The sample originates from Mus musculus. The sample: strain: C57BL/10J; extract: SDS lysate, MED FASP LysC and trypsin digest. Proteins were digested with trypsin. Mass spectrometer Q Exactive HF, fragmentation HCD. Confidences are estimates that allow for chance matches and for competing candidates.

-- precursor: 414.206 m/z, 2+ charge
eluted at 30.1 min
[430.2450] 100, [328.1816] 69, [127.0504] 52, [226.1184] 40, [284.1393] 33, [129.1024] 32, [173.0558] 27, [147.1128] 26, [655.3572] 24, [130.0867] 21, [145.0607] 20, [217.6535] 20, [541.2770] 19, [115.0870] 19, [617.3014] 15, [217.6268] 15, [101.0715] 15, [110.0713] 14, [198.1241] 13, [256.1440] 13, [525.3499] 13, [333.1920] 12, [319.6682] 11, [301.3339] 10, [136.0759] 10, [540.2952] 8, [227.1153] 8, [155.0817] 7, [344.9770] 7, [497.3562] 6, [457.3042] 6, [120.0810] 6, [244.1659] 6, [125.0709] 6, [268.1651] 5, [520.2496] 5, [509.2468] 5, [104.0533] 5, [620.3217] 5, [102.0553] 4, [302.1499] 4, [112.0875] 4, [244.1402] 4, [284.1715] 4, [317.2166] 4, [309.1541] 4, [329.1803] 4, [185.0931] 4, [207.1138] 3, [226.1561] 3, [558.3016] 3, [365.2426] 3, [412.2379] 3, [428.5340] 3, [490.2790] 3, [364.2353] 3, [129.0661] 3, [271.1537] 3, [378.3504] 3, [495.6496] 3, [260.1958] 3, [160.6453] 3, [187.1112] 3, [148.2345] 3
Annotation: {"147.1128": "y1 +K", "333.1920": "y2 +W", "430.2450": "y3 +P", "558.3016": "y4 +Q", "655.3572": "y5 +P", "328.1816": "y5^2", "173.0558": "b2 +GD", "129.1024": "y1-H2O", "130.0867": "y1-NH3", "540.2952": "y4-H2O", "541.2770": "y4-NH3", "319.6682": "y5-NH3^2", "145.0607": "a2", "198.1241": "internal PQ-CO", "226.1184": "internal PQ", "256.1440": "internal PW-CO", "284.1393": "internal PW", "509.2468": "internal PQPW", "101.0715": "imm(Q)"}
Best match: GDPQPWK
Reliability: 99%
PTMs: none
Monoisotopic mass: 826.3974 Da
Intensity explained: 61%
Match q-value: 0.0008
Residues whose order the peaks leave open: G1-D2